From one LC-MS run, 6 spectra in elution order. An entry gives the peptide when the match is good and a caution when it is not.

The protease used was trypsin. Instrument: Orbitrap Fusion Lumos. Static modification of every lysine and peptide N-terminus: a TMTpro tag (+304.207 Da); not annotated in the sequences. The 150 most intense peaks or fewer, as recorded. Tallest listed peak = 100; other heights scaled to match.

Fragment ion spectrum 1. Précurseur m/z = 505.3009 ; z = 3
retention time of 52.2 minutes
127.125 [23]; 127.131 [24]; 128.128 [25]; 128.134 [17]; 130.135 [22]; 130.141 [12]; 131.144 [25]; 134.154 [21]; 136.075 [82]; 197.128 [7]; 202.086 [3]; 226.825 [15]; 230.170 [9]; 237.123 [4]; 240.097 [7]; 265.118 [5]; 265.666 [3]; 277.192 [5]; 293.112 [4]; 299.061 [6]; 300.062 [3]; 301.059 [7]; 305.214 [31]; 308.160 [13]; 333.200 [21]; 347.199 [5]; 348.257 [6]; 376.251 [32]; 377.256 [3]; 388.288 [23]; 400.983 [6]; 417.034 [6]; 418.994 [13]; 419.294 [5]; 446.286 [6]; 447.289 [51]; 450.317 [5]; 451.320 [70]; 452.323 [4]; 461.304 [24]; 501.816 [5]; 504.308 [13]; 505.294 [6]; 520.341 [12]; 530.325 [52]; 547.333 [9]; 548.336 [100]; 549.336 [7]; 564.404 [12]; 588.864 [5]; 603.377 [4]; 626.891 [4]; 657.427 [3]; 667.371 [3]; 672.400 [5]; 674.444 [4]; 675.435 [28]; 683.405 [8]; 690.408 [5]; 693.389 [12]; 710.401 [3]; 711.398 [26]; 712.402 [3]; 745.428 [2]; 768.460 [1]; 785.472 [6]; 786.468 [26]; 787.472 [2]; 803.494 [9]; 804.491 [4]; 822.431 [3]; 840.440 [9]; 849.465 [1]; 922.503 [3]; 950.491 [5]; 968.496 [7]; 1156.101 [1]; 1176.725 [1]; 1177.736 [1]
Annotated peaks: nothing assigned
Peptide: no peptide assigned

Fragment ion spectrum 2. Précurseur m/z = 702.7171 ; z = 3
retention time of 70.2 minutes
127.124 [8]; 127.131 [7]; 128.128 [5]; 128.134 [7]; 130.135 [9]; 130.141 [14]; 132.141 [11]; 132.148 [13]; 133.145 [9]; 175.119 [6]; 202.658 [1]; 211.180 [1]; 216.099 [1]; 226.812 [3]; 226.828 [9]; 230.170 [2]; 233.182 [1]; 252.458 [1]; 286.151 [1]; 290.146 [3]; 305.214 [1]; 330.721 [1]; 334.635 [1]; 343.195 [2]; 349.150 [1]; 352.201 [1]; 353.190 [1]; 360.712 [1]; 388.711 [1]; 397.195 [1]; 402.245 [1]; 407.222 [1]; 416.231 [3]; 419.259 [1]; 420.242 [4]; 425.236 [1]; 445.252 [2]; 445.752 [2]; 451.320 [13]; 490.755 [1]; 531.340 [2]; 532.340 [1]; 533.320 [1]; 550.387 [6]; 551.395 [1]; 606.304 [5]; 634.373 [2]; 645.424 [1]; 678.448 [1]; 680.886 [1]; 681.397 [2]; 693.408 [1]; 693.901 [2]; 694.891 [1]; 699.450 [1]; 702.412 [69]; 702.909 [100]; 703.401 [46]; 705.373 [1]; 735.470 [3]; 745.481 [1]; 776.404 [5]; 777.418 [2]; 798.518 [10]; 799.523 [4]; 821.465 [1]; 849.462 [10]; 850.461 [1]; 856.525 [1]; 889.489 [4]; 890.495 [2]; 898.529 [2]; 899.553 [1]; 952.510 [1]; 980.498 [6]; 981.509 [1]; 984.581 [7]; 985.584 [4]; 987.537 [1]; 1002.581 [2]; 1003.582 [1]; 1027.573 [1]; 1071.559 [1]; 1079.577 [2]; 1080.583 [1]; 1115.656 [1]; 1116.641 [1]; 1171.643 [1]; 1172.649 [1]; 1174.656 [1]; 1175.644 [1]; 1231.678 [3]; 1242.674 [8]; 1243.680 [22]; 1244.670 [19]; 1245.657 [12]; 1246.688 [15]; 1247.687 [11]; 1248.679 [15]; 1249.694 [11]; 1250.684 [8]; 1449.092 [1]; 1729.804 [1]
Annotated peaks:
130.141 reporter
132.148 reporter
451.320 y1
132.141 reporter
849.462 b5
133.145 reporter
130.135 reporter
127.124 reporter
128.134 reporter
127.131 reporter
980.498 b6
550.387 y2
128.128 reporter
420.242 b1
735.470 y4
898.529 y5
634.373 b3
1079.577 b7
981.509 b6 13C
678.448 y3
533.320 b2
850.461 b5 13C
305.214 intact tag
1027.573 y6
349.150 int YGQ
952.510 a6
821.465 a5
1080.583 b7 13C
551.395 y2 13C
Peptide: N(deam)LTSQMVEYGQVK
Estimated confidence: 98%
Backbone bonds with an ion: 11 of 12; Order not fixed by the main ion series: S4-Q5

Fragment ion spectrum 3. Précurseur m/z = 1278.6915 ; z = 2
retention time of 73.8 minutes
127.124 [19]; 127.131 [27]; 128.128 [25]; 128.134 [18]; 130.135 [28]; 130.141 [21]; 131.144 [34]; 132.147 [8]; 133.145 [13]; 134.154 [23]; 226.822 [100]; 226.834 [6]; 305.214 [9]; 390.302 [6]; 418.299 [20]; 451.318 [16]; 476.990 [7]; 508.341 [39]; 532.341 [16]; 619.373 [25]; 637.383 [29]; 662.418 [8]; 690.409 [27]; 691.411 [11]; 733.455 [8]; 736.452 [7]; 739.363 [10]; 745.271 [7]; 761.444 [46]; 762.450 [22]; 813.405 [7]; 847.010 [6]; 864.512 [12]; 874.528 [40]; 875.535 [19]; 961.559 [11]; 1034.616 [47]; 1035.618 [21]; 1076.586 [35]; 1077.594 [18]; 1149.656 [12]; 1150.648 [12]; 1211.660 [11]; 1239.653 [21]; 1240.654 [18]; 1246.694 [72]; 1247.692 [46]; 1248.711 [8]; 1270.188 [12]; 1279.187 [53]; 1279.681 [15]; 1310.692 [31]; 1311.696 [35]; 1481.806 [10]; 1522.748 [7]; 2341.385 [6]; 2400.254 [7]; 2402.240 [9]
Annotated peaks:
1246.694 y9
1034.616 y7
1247.692 y9 13C
761.444 b5
874.528 b6
508.341 y2
1311.696 b10 13C
1076.586 b8
131.144 reporter
1310.692 b10
637.383 y3
130.135 reporter
127.131 reporter
690.409 b4
619.373 b3
128.128 reporter
134.154 reporter
762.450 b5 13C
130.141 reporter
1035.618 y7 13C
1239.653 b9
418.299 b1
127.124 reporter
875.535 b6 13C
128.134 reporter
1077.594 b8 13C
1240.654 b9 13C
451.318 y1
532.341 b2
133.145 reporter
1270.188 prec-NH3(2+)
864.512 y5
961.559 b7
1211.660 a9
691.411 b4 13C
305.214 intact tag
132.147 reporter
662.418 a4
733.455 a5
736.452 y4
390.302 a1
Peptide: LNSAAISDYAPN(deam)GLQVEGK
Estimated confidence: 99%
Backbone bonds with an ion: 16 of 18; Order not fixed by the main ion series: P11-N12, G13-L14

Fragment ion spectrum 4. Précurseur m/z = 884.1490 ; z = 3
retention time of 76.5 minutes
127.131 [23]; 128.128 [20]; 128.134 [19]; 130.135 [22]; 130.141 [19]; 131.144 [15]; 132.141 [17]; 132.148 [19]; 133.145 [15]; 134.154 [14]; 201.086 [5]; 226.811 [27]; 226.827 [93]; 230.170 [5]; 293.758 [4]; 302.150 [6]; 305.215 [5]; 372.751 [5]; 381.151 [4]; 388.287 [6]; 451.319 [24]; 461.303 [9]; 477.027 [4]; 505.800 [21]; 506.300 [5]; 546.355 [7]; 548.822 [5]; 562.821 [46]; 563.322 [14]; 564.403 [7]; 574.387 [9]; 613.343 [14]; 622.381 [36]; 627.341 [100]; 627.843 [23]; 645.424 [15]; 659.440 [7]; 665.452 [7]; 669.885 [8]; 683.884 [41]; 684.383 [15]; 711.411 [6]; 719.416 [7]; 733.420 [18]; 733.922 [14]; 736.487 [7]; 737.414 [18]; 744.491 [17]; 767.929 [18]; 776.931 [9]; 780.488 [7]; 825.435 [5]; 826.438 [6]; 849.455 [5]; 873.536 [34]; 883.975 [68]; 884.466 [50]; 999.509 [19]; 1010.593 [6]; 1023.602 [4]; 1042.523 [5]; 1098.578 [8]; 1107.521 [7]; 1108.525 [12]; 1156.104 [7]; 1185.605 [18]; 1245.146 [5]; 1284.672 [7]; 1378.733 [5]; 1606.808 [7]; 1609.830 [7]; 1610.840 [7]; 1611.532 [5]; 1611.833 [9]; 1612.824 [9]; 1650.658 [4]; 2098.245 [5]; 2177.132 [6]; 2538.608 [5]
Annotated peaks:
627.341 b9(2+)
562.821 b8(2+)
683.884 b10(2+)
622.381 y3
873.536 b6
451.319 y1
127.131 reporter
627.843 b9(2+) 13C
130.135 reporter
505.800 b7(2+)
128.128 reporter
999.509 y6
132.148 reporter
128.134 reporter
130.141 reporter
737.414 y4
767.929 b12-H2O(2+)
1185.605 y8
733.420 b11(2+)
132.141 reporter
744.491 b5
645.424 b4
131.144 reporter
133.145 reporter
684.383 b10(2+) 13C
134.154 reporter
563.322 b8(2+) 13C
733.922 b11(2+) 13C
776.931 b12(2+)
461.303 b2
574.387 b3
1098.578 y7
1284.672 y9
1010.593 b7
506.300 b7(2+) 13C
305.215 intact tag
381.151 int EHN
Peptide: GVLAVEHNELVSVDFN(deam)GNK
Estimated confidence: 99%
Backbone bonds with an ion: 15 of 18; Order not fixed by the main ion series: G1-V2, D14-F15, G17-N18

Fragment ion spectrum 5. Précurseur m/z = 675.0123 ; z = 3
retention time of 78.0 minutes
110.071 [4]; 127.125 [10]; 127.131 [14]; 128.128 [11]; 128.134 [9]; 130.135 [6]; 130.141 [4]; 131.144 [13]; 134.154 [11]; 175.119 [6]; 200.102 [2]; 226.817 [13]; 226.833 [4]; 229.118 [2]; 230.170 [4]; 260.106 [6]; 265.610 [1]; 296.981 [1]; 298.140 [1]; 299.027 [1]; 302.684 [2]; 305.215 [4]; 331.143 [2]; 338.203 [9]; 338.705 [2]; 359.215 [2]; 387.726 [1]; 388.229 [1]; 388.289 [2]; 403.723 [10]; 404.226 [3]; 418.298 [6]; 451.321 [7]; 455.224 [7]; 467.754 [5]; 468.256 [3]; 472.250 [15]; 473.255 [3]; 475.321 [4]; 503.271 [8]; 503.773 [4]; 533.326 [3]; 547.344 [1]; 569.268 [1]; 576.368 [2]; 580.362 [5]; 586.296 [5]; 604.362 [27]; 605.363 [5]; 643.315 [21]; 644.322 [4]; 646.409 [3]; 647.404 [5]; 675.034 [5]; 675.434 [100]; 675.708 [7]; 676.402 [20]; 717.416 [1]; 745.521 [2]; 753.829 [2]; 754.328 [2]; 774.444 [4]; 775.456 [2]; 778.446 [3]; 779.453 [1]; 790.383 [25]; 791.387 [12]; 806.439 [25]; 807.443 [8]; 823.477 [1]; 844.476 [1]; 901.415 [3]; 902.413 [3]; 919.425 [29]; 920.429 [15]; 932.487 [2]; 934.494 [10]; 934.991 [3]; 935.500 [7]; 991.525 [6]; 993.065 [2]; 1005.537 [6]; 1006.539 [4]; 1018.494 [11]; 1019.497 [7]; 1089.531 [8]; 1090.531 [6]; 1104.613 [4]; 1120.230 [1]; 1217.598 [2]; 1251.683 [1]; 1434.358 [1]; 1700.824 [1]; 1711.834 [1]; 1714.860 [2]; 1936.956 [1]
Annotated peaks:
919.425 y8
604.362 b3
790.383 y7
806.439 b5
643.315 y6
920.429 y8 13C
472.250 y4
127.131 reporter
131.144 reporter
791.387 y7 13C
1018.494 y9
134.154 reporter
128.128 reporter
127.125 reporter
934.494 b6
128.134 reporter
1089.531 y10
807.443 b5 13C
1019.497 y9 13C
935.500 b6 13C
455.224 y4-NH3
418.298 b1
1005.537 b7
130.135 reporter
1090.531 y10 13C
260.106 int MQ
175.119 y1
586.296 y5
605.363 b3 13C
644.322 y6 13C
1104.613 b8
305.215 intact tag
130.141 reporter
475.321 b2
1006.539 b7 13C
901.415 y8-H2O
902.413 y8-H2O 13C
473.255 y4 13C
778.446 a5
331.143 int AMQ
576.368 a3
229.118 int VQ(deam)
1217.598 y11
200.102 int QA
779.453 a5 13C
569.268 y5-NH3
298.140 int PAE
Peptide: LGEAMQAVQ(deam)FGNPAER
Estimated confidence: 99%
Backbone bonds with an ion: 12 of 15; Order not fixed by the main ion series: A4-M5, P13-E15

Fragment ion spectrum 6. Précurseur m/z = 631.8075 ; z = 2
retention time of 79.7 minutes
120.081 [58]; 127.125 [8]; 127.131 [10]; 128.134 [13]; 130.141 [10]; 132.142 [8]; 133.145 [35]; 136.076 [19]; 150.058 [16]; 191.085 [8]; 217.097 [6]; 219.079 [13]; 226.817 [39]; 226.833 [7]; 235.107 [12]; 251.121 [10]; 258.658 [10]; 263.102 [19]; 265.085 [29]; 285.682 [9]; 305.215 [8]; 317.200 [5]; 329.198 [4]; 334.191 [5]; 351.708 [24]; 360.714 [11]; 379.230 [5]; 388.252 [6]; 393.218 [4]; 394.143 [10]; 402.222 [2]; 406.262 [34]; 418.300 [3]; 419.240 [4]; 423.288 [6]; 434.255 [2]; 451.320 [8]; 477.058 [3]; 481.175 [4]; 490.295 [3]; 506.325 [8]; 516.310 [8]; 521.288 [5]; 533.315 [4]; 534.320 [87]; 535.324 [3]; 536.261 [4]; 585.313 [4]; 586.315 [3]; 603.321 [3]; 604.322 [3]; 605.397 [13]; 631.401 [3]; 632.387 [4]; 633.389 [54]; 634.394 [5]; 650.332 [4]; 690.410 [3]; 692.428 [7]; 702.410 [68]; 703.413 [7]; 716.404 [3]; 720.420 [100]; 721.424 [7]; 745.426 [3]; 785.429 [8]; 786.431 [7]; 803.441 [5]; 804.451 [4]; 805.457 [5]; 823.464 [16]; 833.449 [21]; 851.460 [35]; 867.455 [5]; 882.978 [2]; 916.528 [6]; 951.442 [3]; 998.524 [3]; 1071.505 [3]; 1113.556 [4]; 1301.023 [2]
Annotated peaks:
720.420 b4
534.320 b2
702.410 b4-H2O
120.081 immonium F
851.460 b5
133.145 reporter
406.262 b1
265.085 y2
833.449 b5-H2O
263.102 int FD
150.058 y1
823.464 a5
605.397 a3
219.079 int SM
128.134 reporter
235.107 int FD-CO
130.141 reporter
127.131 reporter
394.143 y3-H2O
516.310 b2-H2O
305.215 intact tag
506.325 a2
191.085 int SM-CO
127.125 reporter
132.142 reporter
721.424 b4 13C
692.428 a4
703.413 b4-H2O 13C
481.175 int SMFD
1113.556 b7
535.324 b2 13C
998.524 b6
Peptide: TQVSMFDM
Estimated confidence: 99%
Backbone bonds with an ion: 6 of 7; Order not fixed by the main ion series: V3-S4